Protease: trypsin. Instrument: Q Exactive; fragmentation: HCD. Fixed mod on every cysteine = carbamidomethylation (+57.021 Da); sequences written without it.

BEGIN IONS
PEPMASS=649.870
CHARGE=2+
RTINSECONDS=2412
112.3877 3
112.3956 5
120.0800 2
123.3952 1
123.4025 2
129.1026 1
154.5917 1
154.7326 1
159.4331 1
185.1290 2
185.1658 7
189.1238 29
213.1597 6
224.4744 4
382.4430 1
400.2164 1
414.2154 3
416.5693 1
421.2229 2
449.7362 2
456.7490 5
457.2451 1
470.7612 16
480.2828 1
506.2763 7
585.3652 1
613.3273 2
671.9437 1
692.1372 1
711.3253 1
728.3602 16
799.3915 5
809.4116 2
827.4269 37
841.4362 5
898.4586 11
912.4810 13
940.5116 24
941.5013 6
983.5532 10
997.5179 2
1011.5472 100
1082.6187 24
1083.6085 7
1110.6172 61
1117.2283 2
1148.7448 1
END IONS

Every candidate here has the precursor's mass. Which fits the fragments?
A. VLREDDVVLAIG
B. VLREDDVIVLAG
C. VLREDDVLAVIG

The answer is C. Counting the matched b and y ions gives 7 for A, 7 for B and 11 for C.

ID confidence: 99%
Assigned peaks: 1011.5472 (b9) | 1110.6172 (b10) | 827.4269 (b7) | 189.1238 (y2) | 940.5116 (b8) | 1082.6187 (a10) | 470.7612 (b8²⁺) | 728.3602 (b6) | 983.5532 (a9) | 506.2763 (b9²⁺) | 185.1658 (a2) | 213.1597 (b2) | 414.2154 (b7²⁺) | 613.3273 (b5) | 185.1290 (internal LA) | 809.4116 (b7-H2O) | 711.3253 (b6-NH3)